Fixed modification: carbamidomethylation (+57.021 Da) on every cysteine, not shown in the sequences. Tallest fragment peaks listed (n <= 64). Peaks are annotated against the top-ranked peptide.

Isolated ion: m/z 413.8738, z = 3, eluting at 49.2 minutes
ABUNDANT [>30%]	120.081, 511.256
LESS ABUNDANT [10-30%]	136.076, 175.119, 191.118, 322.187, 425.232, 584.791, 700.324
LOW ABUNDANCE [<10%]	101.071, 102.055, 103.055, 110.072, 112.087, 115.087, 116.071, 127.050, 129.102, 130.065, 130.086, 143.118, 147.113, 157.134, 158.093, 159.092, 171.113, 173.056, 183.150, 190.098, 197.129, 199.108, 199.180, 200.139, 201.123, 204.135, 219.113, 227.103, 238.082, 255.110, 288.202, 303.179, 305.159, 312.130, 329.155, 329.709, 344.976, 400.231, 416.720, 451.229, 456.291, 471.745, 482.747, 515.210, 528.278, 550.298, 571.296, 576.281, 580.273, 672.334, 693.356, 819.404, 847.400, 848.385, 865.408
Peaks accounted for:
175.119: y1
322.187: y2
451.229: y3
580.273: y4
693.356: y5
425.232: y6++
482.747: y7++
511.256: y8++
584.791: y9++
219.113: b2
158.093: y1-NH3
305.159: y2-NH3
416.720: y6-NH3++
576.281: y9-NH3++
191.118: a2
173.056: int. GD
329.155: int. GDR
528.278: int. RLEE
102.055: Imm-E
112.087: Imm-R-NH3
120.081: Imm-F
Possible sequences:
1. AFGDRLEEFR (near certain, 99%)
Mods: none | Precursor error: -3.9 ppm | Matched intensity: 67% | Taxon: Homo sapiens | Measured neutral mass: 1238.600 Da

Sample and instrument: Sample species: Homo sapiens. Spectra were acquired by HCD fragmentation.